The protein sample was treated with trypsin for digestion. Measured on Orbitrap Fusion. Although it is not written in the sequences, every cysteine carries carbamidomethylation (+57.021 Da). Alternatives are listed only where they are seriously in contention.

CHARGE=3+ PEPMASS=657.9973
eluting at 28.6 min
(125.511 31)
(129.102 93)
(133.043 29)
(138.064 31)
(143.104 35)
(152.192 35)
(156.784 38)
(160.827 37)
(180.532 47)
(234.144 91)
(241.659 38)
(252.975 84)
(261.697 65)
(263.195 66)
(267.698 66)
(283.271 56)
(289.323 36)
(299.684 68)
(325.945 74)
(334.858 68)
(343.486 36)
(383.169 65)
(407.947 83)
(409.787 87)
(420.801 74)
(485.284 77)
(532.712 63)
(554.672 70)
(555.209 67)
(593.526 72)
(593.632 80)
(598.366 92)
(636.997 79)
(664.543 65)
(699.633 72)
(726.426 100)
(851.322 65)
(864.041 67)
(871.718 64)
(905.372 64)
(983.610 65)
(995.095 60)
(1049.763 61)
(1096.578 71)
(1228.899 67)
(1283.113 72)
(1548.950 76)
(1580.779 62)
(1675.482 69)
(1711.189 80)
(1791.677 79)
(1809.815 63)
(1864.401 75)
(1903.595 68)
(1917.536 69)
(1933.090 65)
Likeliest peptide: RTQVIQM(ox)ESEKGSTFSK
Reliability: 90%
Mass error: -1.6 ppm | Share of listed intensity explained: 14% | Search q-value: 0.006 | Residues whose order the peaks leave open: R1-V4, M7-F15, S16-K17
Peaks accounted for: 234.144 (y(2)), 485.284 (b(4)), 598.366 (b(5)), 299.684 (b(5)++), 726.426 (b(6)), 129.102 (y(1)-H2O)